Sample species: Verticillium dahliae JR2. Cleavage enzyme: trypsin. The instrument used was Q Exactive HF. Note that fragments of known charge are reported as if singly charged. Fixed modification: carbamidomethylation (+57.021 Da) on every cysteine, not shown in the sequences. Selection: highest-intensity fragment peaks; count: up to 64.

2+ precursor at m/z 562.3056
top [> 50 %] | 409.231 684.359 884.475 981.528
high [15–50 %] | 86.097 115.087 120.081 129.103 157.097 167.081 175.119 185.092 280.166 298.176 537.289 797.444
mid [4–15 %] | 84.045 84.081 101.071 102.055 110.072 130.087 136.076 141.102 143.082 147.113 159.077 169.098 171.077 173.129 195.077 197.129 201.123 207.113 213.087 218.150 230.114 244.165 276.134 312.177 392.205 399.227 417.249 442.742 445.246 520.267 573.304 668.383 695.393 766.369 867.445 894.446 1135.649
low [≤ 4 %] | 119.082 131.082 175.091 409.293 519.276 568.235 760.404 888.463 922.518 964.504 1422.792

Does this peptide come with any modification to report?
None to report.

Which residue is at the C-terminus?
Residue: arginine (R).

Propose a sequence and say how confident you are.
AAPSLFQPHR
Reliability: 99%

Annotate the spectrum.
ion	m/z
y1+	175.119
y2+	312.177
y3+	409.231
y4+	537.289
y5+	684.359
y6+	797.444
y6++	399.227
y7+	884.475
y7++	442.742
y8+	981.528
b2+	143.082
y3-NH3+	392.205
y4-H2O+	519.276
y4-NH3+	520.267
y7-NH3+	867.445
y8-NH3+	964.504
a2+	115.087
internal AP-CO	141.102
internal PS-CO	157.097
internal PS-H2O	167.081
internal AP	169.098
internal SL-CO	173.129
internal PS	185.092
internal SL	201.123
internal FQ	276.134
internal PSL-H2O	280.166
internal PSL	298.176
internal PSLF	445.246
internal PSLFQ	573.304
imm Q-NH3	84.045
imm L/I	86.097
imm Q	101.071
imm H	110.072
imm F	120.081